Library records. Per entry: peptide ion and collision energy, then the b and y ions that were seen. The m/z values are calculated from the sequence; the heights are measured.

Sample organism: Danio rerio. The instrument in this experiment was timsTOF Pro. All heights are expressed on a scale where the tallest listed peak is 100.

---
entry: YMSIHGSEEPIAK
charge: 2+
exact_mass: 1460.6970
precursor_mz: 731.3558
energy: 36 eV
mz: [218.150, 295.111, 382.143, 428.287, 557.329, 632.286, 686.372, 689.308, 773.404, 776.340, 830.425, 967.484, 1034.425, 1167.600, 1298.641, 1315.599]
h: [26, 49, 70, 17, 72, 79, 21, 17, 17, 74, 81, 17, 21, 100, 34, 64]
ann: ["y2", "b2", "b3", "y4", "y5", "b5", "y6", "b6", "y7", "b7", "y8", "y9", "b9", "y11", "y12", "b12"]

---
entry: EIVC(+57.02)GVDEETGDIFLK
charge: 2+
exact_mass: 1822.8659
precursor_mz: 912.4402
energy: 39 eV
mz: [243.134, 260.197, 342.202, 407.265, 502.233, 520.349, 559.254, 635.376, 658.323, 692.398, 773.350, 793.445, 902.392, 922.488, 1031.435, 1051.531, 1166.558, 1265.626, 1322.647, 1482.678, 1581.746]
h: [100, 41, 47, 60, 48, 16, 43, 27, 9, 68, 17, 45, 40, 20, 8, 60, 57, 37, 32, 35, 20]
ann: ["b2", "y2", "b3", "y3", "b4", "y4", "b5", "y5", "b6", "y6", "b7", "y7", "b8", "y8", "b9", "y9", "y10", "y11", "y12", "y13", "y14"]

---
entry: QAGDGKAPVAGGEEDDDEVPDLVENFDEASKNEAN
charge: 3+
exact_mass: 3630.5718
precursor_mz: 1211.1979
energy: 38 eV
mz: [333.140, 372.151, 557.268, 575.278, 628.305, 662.310, 684.289, 733.348, 862.390, 896.405, 920.895, 952.485, 1067.974, 1369.065]
h: [38, 100, 89, 76, 29, 14, 73, 49, 17, 52, 67, 40, 79, 19]
ann: ["y3", "b4", "b6", "y5", "b7", "y6", "y12^2+", "y7", "y8", "y16^2+", "b19^2+", "b11", "y19^2+", "y25^2+"]

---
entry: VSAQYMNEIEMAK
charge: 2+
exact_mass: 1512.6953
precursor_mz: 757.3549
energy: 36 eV
mz: [218.150, 258.145, 349.190, 386.203, 478.233, 549.267, 591.317, 680.307, 720.360, 794.350, 834.403, 923.393, 965.443, 1036.477, 1128.506, 1165.519, 1256.565, 1327.602, 1414.634]
h: [66, 51, 60, 53, 63, 33, 88, 68, 43, 20, 100, 13, 89, 14, 13, 37, 37, 26, 12]
ann: ["y2", "b3", "y3", "b4", "y4", "b5", "y5", "b6", "y6", "b7", "y7", "b8", "y8", "b9", "y9", "b10", "y10", "y11", "y12"]

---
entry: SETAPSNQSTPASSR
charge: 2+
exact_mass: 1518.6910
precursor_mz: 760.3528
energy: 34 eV
mz: [262.151, 318.130, 349.183, 389.167, 486.219, 517.273, 618.321, 687.294, 705.353, 815.353, 833.411, 902.385, 947.454, 1003.433, 1034.486, 1131.539, 1202.576, 1303.624]
h: [67, 55, 64, 61, 15, 36, 51, 54, 15, 39, 13, 48, 40, 72, 16, 40, 100, 36]
ann: ["y2", "b3", "y3", "b4", "b5", "y5", "y6", "b7", "y7", "b8", "y8", "b9", "y9", "b10", "y10", "y11", "y12", "y13"]

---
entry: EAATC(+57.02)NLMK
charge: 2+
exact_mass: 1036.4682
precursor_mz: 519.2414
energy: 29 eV
mz: [278.153, 391.237, 505.280, 665.311, 760.329, 766.359, 837.396, 908.433]
h: [38, 40, 28, 98, 35, 100, 52, 40]
ann: ["y2", "y3", "y4", "y5", "b7", "y6", "y7", "y8"]

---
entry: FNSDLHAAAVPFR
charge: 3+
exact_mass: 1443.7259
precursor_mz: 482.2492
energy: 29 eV
mz: [262.119, 322.187, 419.240, 434.743, 491.285, 518.309, 548.799, 577.262, 589.346, 592.315, 649.336, 660.383, 731.420, 856.395, 868.479, 927.432, 981.563, 1096.590]
h: [11, 14, 37, 50, 31, 100, 28, 7, 20, 29, 29, 31, 55, 6, 5, 5, 12, 13]
ann: ["b2", "y2", "y3", "y8^2+", "y9^2+", "y4", "y10^2+", "b5", "y5", "y11^2+", "y12^2+", "y6", "y7", "b8", "y8", "b9", "y9", "y10"]

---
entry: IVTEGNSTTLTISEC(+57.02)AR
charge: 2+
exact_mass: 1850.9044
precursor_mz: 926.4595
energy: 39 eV
mz: [314.207, 406.187, 443.250, 500.271, 535.229, 614.314, 622.261, 701.346, 735.345, 802.394, 836.393, 903.442, 949.477, 1016.526, 1050.525, 1117.573, 1151.573, 1230.658, 1238.604, 1317.690, 1409.669]
h: [65, 32, 44, 44, 65, 26, 100, 21, 50, 28, 35, 19, 8, 8, 30, 18, 26, 17, 18, 19, 17]
ann: ["b3", "y3", "b4", "b5", "y4", "b6", "y5", "b7", "y6", "b8", "y7", "b9", "y8", "b10", "y9", "b11", "y10", "b12", "y11", "b13", "y13"]

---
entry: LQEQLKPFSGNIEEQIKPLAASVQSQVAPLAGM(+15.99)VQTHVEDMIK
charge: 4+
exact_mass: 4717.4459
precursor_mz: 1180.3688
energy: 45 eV
mz: [371.193, 391.237, 499.251, 612.335, 635.307, 678.370, 702.336, 740.430, 807.412, 842.923, 871.434, 878.442, 992.031, 1211.652, 1228.120, 1368.707, 1682.368]
h: [19, 95, 47, 38, 62, 79, 88, 36, 100, 55, 66, 90, 91, 41, 38, 31, 16]
ann: ["b3", "y3", "b4", "b5", "y5", "b12^2+", "y12^2+", "b6", "b14^2+", "y15^2+", "y7", "y16^2+", "b17^2+", "b22^2+", "y23^2+", "y26^2+", "y31^2+"]